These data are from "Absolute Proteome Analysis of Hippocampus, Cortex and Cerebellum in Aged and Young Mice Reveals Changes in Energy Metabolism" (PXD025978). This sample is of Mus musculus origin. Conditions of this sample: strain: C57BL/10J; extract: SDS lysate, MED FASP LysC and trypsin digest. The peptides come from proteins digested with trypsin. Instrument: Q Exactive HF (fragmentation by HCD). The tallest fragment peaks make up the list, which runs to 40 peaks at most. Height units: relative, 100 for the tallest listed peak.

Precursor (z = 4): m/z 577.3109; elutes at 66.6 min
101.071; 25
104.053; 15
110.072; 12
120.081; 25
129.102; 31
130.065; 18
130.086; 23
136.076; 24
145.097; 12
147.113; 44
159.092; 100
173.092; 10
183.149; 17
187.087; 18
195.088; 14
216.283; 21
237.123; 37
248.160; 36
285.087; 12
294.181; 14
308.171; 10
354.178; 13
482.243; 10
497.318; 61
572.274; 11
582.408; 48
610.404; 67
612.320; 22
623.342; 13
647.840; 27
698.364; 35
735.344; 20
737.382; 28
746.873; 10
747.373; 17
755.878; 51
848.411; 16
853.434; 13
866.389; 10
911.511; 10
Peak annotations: y1 +K at 147.113; y2 +T at 248.160; y10²⁺ at 612.320; y11²⁺ +A at 647.840; y12²⁺ +T at 698.364; y13²⁺ +D at 755.878; b4 at 497.318; b5 +I at 610.404; b7 +WD at 911.511; y1-H2O at 129.102; y1-NH3 at 130.086; y13-H2O²⁺ at 746.873; b2-NH3²⁺ at 120.081; a5 at 582.408; int(TA-CO) at 145.097; int(TA) at 173.092; imm(Q) at 101.071; imm(Y) at 136.076; imm(W) at 159.092; y13-H2O²⁺ isotope at 747.373
Candidate: VRIQIWDTAGQERYQTITK
Confidence: 90%
Lower-ranked matches: nothing close
Modifications: none
Elemental formula: C102H164N30O31
Theoretical neutral mass: 2305.2179 Da
Bond coverage: 8 of 18
Protein's organism: Mus musculus
Probably mixed in: TYGHLYMQNSELFK [z=3] - y2 at 294.181; y5 at 623.342; b6 at 735.344; y6 at 737.382; b7 at 866.389